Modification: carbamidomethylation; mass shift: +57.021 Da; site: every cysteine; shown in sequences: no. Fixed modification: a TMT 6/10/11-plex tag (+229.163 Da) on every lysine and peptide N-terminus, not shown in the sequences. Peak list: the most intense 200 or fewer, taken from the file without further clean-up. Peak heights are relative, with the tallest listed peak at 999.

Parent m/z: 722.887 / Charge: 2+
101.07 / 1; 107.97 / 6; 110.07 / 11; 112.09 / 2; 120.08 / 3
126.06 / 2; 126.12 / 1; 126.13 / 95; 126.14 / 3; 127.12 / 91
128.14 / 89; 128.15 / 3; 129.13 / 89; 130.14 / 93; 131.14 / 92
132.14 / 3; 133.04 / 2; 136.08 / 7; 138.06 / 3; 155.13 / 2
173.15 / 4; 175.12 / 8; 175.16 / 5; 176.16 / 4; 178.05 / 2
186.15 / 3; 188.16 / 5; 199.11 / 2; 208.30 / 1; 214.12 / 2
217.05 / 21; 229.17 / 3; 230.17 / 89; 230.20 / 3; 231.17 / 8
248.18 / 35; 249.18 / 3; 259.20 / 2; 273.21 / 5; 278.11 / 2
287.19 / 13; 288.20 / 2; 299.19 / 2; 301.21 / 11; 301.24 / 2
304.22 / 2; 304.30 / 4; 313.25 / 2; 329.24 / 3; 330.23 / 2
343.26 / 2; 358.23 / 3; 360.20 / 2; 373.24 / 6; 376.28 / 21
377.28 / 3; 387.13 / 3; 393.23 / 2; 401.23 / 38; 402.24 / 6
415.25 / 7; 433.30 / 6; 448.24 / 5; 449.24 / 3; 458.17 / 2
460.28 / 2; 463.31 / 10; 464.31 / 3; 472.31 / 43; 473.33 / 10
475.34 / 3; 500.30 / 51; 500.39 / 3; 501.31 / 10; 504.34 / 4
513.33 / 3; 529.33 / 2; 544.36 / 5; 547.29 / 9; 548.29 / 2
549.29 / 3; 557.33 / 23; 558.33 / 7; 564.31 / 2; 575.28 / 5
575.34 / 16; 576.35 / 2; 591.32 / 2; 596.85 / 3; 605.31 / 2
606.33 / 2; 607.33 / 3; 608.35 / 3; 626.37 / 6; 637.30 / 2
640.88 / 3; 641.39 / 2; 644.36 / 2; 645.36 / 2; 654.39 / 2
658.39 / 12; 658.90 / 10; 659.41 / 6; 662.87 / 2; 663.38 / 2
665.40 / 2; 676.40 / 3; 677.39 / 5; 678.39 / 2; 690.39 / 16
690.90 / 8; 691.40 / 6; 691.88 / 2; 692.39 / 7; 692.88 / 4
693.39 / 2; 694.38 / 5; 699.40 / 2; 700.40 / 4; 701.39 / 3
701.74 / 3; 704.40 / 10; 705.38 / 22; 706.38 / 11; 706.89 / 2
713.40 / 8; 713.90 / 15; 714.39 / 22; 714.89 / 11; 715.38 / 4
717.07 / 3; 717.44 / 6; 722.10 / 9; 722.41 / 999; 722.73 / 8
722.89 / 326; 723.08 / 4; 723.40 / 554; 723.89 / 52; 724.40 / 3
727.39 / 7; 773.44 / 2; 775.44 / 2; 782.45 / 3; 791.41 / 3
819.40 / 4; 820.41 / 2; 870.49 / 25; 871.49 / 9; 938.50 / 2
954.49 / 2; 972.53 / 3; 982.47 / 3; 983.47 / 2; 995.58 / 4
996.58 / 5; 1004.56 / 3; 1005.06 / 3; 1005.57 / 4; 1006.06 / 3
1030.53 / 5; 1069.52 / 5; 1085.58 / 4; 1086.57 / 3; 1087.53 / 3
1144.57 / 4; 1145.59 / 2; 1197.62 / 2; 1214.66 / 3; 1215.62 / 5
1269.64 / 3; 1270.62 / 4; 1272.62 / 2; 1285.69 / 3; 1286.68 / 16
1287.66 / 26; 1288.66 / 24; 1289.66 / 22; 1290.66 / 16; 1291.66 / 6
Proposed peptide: ANCPFYSK
Estimated probability: 90%
Chemical formula: C60[13C]8H103N13[15N]2O17S; Calculated mass: 1443.7586 Da; Protein match: Zinc finger (CCCH type), RNA binding motif and serine/arginine rich 2 (Zrsr2, D3ZHQ8); Measured neutral mass: 1443.759 Da; Order not shown by the fragments: none
What each peak is:
120.08 → immonium F
126.12 → reporter ion
126.13 → reporter ion
127.12 → reporter ion
128.14 → reporter ion
129.13 → reporter ion
130.14 → reporter ion
131.14 → reporter ion
132.14 → reporter ion iso1
133.04 → immonium C(cam)
136.08 → immonium Y
230.17 → tag ion
231.17 → tag ion iso1
273.21 → a1
301.21 → b1
376.28 → y1
377.28 → y1 iso1
415.25 → b2
463.31 → y2
464.31 → y2 iso1
547.29 → a3
548.29 → a3 iso1
575.28 → b3
626.37 → y3
714.39 → precursor-17^2
714.89 → precursor-17^2 iso1
722.89 → precursor^2
773.44 → y4
791.41 → a5
819.40 → b5
820.41 → b5 iso1
870.49 → y5
982.47 → b6
983.47 → b6 iso1
1030.53 → y6
1144.57 → y7

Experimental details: This one is from Rattus norvegicus. The sample: material: adenohypophysis; multiplexed conditions: negative control and GnRH (gonadorelin) treated. The sample was digested using trypsin. The instrument was Q Exactive HF, and the fragmentation method was HCD.